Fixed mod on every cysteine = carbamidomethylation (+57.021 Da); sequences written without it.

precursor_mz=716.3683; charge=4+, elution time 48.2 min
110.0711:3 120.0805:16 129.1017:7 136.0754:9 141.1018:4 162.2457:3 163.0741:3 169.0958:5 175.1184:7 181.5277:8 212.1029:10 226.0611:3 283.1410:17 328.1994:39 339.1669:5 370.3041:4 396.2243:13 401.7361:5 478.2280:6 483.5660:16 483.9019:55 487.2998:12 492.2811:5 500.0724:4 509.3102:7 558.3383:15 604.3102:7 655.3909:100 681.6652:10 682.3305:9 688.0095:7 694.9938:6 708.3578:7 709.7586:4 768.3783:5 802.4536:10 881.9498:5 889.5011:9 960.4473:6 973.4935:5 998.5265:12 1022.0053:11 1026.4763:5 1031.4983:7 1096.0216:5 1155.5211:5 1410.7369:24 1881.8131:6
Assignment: PNALLSSPATETVHHSPAYSFPAAIQR (high, 90%)
Theoretical neutral mass: 2861.4460 Da | Explained intensity: 55% | Bond coverage: 10 of 26 | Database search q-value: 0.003 | Protein match: DISP complex protein LRCH3 (LRCH3, Q96II8) | Residues: 577-603 | Neutral mass: 2861.444 Da | Stretches of unproven order: P1-N2, S6-A18, Y19-S20, A24-Q26
Fragment assignments: 175.1184 = y1 | 487.2998 = y4 | 558.3383 = y5 | 655.3909 = y6 | 328.1994 = y6++ | 802.4536 = y7 | 401.7361 = y7++ | 212.1029 = b2 | 283.1410 = b3 | 396.2243 = b4 | 509.3102 = b5 | 604.3102 = b18+++ | 492.2811 = b5-NH3 | 1022.0053 = b20-H2O++ | 1096.0216 = b21-NH3++ | 141.1018 = int(PA-CO) | 169.0958 = int(PA) | 110.0711 = imm(H) | 120.0805 = imm(F) | 136.0754 = imm(Y)

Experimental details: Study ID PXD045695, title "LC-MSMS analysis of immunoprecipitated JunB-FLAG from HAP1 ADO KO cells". This one is from Homo sapiens. Experimental condition: strain: HAP1; material: cells; genotype: ADO knockout, transfected with JUNB-FLAG plasmid; health: chronic myelogenous leukemia derived cell line; treatment: non-targeting control siRNA; dose: 25 nM siRNA; medium: IMDM; extract: JUNB-FLAG immunoprecipitation (Flag-Trap), Arg-C digest. The spectra come from Orbitrap Eclipse, and fragmentation was by HCD.